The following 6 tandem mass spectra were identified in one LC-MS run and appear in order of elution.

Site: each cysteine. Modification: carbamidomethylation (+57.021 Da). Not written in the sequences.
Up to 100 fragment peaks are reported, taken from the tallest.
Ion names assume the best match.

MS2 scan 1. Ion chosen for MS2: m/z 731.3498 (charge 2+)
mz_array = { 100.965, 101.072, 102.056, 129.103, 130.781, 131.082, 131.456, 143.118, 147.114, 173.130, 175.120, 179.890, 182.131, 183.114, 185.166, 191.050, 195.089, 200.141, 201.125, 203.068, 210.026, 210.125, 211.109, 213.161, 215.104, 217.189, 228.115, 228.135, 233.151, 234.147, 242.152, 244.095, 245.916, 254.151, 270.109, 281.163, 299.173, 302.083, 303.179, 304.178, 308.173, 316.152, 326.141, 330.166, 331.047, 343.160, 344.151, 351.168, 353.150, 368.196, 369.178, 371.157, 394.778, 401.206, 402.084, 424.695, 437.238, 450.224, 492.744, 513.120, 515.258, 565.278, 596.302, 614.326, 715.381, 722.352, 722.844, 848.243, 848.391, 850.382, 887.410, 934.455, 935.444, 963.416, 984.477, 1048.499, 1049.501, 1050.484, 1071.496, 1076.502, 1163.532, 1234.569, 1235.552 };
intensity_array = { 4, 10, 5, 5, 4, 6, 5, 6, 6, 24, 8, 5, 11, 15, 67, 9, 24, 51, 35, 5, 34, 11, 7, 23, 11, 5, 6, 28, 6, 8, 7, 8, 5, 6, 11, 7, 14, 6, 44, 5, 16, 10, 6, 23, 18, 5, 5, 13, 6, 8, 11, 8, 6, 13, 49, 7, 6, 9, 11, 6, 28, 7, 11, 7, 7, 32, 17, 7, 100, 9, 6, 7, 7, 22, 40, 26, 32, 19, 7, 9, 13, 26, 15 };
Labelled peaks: y8 848.391, a2 200.141, precursor-H2O++ 722.352, b2 228.135, y12 1234.569, y9 963.416, precursor-NH3++ 722.844, b3 299.173, y11 1163.532, b4-NH3 369.178, b6-H2O 596.302, b2-H2O 210.125, internal SLD 316.152, a1 101.072, y10 1076.502, y1 175.120, b4-H2O 368.196, b2-NH3 211.109, y8++ 424.695, b6 614.326, b3-H2O 281.163
Matches: {"QVASLDPSNSSNSR": "probable"}
Modified residues: none; Share of listed intensity explained: 33%

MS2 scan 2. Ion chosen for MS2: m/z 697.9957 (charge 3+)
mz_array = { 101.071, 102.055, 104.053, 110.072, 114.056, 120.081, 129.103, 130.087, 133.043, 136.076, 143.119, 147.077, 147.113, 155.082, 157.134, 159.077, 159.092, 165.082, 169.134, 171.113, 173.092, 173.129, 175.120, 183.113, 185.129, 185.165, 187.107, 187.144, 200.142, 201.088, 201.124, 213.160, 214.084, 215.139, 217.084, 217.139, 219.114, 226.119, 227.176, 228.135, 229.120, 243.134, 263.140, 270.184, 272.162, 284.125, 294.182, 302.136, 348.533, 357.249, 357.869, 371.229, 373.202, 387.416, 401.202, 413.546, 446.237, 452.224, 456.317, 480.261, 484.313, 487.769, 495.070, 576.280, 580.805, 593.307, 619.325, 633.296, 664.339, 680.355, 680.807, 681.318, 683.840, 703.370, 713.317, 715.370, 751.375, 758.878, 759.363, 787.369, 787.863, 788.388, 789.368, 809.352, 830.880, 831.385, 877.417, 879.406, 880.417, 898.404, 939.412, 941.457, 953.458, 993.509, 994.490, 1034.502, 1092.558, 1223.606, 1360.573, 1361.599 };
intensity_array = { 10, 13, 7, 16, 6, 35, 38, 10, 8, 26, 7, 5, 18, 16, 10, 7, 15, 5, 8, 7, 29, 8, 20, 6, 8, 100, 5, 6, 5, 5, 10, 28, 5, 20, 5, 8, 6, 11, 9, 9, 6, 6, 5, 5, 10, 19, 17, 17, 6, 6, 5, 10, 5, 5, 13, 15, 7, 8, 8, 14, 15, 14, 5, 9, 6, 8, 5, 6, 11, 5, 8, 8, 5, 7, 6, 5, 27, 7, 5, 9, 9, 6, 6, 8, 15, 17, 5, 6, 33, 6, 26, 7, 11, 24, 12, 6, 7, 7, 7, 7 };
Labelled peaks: a2 185.165, y1-H2O 129.103, F immonium 120.081, b2 213.160, y17++ 939.412, y1 147.113, y2 294.182, y15++ M+1 831.385, H immonium 110.072, W immonium 159.092, y15++ 830.880, y3 480.261, E immonium 102.055, y1-NH3 130.087, b9 787.369, y11++ 680.807, C(cam) immonium 133.043, b10-H2O 898.404, b3 270.184
Matches: {"IVGCSGGVGEDEHDVVWFK selected as M+2": "probable"}
Modified residues: only the fixed ones; Share of listed intensity explained: 35%; Protein: Uncharacterized protein (AXG93_593s1060, A0A176WP85); Location: 112-130; Species: Marchantia polymorpha

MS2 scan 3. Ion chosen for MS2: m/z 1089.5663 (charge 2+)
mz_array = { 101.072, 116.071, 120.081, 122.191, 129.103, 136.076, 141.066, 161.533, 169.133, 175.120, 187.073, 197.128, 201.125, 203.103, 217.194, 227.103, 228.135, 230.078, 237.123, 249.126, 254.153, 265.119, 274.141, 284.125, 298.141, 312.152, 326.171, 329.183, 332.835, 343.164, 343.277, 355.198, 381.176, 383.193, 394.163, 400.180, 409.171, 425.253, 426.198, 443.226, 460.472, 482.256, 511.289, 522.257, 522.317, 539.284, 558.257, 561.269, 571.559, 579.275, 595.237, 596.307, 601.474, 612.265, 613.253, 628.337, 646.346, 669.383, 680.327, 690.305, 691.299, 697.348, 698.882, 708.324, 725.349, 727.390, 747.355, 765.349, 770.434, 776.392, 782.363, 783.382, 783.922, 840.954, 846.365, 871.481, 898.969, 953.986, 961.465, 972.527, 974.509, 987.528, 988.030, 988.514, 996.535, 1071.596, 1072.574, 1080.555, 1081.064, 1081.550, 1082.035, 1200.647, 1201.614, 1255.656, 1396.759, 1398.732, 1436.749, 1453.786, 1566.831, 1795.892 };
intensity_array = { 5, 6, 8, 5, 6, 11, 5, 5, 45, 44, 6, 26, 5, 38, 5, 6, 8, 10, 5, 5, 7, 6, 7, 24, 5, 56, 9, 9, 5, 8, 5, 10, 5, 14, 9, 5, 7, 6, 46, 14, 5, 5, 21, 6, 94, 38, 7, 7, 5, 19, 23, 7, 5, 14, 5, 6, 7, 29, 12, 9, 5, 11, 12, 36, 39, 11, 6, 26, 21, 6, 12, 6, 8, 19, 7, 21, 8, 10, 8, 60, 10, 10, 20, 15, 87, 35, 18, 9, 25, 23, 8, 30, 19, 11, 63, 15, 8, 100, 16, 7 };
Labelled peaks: y13 1453.786, y4 522.317, y18++ 996.535, y12 1396.759, y8 972.527, internal PVDN 426.198, internal PV-CO 169.133, y1 175.120, b7 725.349, internal PVDNL 539.284, internal TT 203.103, b7-NH3 708.324, y9 1071.596, y10 1200.647, y5 669.383, internal PV 197.128, b8-NH3 765.349, precursor-NH3++ 1081.064, b3 284.125, b6-NH3 595.237, y6 770.434, y7 871.481, y18-NH3++ 988.030, y15++ 840.954, b6 612.265, b4 383.193, y12++ 698.882, b8 782.363, y13++ 727.390, y18-H2O++ 987.528, internal DN 230.078, a4 355.198, internal EPV 326.171, precursor-H2O++ 1080.555, F immonium 120.081, internal DNL 343.164, y13-NH3 1436.749, b10-NH3 961.465, internal NL 228.135, internal GPV 254.153, internal PVDNLG 596.307, b2 187.073, internal EP 227.103, internal DNLG 400.180, internal VT 201.125, internal TF 249.126
Matches: {"GEPVDNLGPVEVTTTFPIHR": "secure"}
Modified residues: none; Share of listed intensity explained: 70%; Protein: ATP synthase subunit beta, chloroplastic (atpB, P06284); Location: 113-132; Species: Marchantia polymorpha

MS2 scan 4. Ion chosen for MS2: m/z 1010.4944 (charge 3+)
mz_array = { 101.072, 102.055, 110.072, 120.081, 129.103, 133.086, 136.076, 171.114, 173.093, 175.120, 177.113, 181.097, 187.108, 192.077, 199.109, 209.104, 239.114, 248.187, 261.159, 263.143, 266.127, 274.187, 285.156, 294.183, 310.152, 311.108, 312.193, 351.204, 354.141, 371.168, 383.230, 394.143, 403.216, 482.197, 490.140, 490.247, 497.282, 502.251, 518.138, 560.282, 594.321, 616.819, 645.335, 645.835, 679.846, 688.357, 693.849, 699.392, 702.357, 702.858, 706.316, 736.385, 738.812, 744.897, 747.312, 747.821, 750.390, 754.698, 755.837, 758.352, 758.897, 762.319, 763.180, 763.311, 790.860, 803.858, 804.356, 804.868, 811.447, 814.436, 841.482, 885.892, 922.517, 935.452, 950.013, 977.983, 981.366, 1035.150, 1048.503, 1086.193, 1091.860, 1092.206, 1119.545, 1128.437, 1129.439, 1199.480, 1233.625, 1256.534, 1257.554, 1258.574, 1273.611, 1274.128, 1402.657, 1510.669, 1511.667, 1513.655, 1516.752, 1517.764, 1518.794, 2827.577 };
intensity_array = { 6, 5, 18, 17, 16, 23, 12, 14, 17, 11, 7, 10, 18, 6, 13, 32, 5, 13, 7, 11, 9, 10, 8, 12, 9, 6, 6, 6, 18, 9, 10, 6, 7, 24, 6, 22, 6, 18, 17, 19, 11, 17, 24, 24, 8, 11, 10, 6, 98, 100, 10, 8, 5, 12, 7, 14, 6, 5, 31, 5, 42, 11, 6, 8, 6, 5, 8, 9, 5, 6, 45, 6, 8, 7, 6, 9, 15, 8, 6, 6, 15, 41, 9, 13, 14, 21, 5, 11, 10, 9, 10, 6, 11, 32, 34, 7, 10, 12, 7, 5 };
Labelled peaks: b13++ M+1 702.858, b13++ 702.357, b14++ 758.897, y13 M+1 1511.667, y13 1510.669, y13++ 755.837, b4 482.197, b12++ M+1 645.835, b12++ 645.335, y4 490.247, y10 1199.480, b10++ 560.282, H immonium 110.072, b3 354.141, F immonium 120.081, b11++ 616.819, y8 981.366, y9 M+1 1129.439, y9 1128.437, internal IPT-H2O 294.183, y1 175.120, y6 706.316, internal PTIA 383.230, b13-NH3++ 693.849, b10 1119.545, y14-NH3++ M+1 804.356, internal LGN 285.156, y3 403.216, y13-NH3++ 747.312, b9 1048.503, b18++ 950.013, Q immonium 101.072, b14-NH3++ 750.390, internal IPT 312.193, E immonium 102.055, y14-NH3++ 803.858
Matches: {"TDHQPIREAALGNIPTIAFCDTDSPMR selected as M+3": "secure"}
Modified residues: only the fixed ones; Share of listed intensity explained: 51%; Protein: Small ribosomal subunit protein uS2 (AXG93_4751s1100, A0A176VH07); Location: 124-150; Species: Marchantia polymorpha

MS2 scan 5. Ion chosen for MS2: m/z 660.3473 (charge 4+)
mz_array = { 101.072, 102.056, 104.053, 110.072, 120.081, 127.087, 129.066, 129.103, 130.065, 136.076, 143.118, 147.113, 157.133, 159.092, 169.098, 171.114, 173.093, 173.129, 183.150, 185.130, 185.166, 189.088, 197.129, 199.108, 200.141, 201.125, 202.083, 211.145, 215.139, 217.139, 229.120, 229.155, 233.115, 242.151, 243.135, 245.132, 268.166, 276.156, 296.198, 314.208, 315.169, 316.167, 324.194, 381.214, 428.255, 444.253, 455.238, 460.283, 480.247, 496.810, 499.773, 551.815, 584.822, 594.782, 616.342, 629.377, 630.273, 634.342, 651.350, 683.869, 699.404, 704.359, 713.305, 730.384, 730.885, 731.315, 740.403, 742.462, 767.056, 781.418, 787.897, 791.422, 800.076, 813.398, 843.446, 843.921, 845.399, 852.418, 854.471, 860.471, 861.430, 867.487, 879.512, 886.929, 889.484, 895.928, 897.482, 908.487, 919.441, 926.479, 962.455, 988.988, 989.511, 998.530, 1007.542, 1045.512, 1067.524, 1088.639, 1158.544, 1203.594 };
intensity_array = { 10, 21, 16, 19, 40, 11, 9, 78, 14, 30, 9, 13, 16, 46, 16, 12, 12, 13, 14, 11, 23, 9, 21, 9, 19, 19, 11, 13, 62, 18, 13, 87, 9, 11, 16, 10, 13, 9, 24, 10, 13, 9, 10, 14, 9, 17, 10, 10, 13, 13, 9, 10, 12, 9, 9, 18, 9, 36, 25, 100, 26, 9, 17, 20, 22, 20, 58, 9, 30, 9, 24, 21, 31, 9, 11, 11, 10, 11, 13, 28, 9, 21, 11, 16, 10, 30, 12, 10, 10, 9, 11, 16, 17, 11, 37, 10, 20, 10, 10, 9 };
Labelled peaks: y12++ 683.869, y13++ 740.403, y11++ 634.342, E immonium 102.056, b7 731.315, H immonium 110.072, y6 629.377, y4 444.253, b7-H2O 713.305, y9++ 496.810, b3 315.169, y16++ 897.482, y8 879.512, b11 1158.544, b6 630.273, y7 742.462
Matches: {"DAKDAETISNLIVCDLHLGKPTAR selected as M+1": "secure"}
Modified residues: only the fixed ones; Share of listed intensity explained: 21%

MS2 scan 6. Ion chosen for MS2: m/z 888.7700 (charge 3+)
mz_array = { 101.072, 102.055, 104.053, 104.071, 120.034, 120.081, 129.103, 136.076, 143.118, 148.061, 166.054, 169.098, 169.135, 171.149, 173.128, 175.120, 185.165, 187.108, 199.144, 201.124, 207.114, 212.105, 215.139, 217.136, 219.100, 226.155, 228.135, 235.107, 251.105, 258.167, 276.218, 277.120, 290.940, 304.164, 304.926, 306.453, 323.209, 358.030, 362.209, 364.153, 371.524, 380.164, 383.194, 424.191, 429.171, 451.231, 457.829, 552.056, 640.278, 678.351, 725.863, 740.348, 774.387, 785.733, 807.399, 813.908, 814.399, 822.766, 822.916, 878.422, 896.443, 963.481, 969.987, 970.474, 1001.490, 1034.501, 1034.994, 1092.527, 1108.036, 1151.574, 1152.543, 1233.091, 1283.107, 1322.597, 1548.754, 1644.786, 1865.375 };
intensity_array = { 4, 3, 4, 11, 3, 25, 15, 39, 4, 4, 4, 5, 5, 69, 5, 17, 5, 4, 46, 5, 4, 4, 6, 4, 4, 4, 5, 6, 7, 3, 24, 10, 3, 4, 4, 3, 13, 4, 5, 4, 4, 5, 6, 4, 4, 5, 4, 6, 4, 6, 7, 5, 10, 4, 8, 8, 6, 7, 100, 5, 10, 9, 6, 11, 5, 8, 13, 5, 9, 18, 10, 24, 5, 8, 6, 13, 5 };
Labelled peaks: y14++ 822.916, a2 171.149, b2 199.144, Y immonium 136.076, F immonium 120.081, y20++ 1233.091, y19++ 1151.574, y1 175.120, internal PPK 323.209, y17++ M+1 1034.994, y13++ 774.387, y15++ 896.443, internal FE 277.120, y18++ 1108.036, y8 963.481, y14-H2O++ 813.908, y17++ 1034.501, y6 807.399, y11 1322.597, internal YS 251.105, y12++ 725.863, y16++ 969.987, y5 678.351, y14-NH3++ 814.399, internal SF 235.107, internal NL 228.135, y9 1092.527, b8-H2O 1001.490, y3 451.231, b3 362.209, y2 304.164, internal SFE 364.153, internal PK 226.155, internal SF-CO 207.114, E immonium 102.055
Matches: {"VVYSFEFFPPKTEEGVENLFER selected as M+1": "secure"}
Modified residues: none; Share of listed intensity explained: 68%; Protein: methylenetetrahydrofolate reductase (NADH) (AXG93_544s1010, A0A176VGK9); Location: 16-37; Species: Marchantia polymorpha

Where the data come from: The sample was sourced from Marchantia polymorpha. The digest was prepared with trypsin. Fragmentation was carried out by HCD, with Q Exactive as the instrument.